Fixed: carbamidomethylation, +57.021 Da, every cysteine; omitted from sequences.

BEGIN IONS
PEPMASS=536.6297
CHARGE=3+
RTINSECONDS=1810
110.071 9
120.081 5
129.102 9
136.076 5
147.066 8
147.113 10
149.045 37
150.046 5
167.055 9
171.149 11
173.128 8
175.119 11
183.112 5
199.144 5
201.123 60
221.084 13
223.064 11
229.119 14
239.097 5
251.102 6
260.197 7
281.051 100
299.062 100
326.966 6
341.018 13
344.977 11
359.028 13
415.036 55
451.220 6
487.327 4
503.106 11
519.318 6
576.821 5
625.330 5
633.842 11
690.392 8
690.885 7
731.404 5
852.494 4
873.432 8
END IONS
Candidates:
1) DIINDGKDHLVQIK (prob. 99%)
Molecular formula: C70H118N20O23
Theoretical neutral mass: 1606.8679 Da
Error: -0.4 ppm
Share of listed intensity explained: 23%
Bond coverage: 7 of 13
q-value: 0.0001
Protein's organism: Bos taurus
Ions assigned:
* 110.071 = imm. H
* 129.102 = y1-H2O
* 147.113 = y1
* 201.123 = a2
* 229.119 = b2
* 260.197 = y2
* 487.327 = y4
* 576.821 = y10^2+
* 625.330 = y11-NH3^2+
* 633.842 = y11^2+
* 690.392 = y12^2+
* 852.494 = y7

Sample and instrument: The sample comes from Bos taurus. Sample details: strain: Holstein; material: rumen epithelium. Peptides were produced with trypsin as the protease. MS/MS on Q Exactive HF, fragmentation by HCD.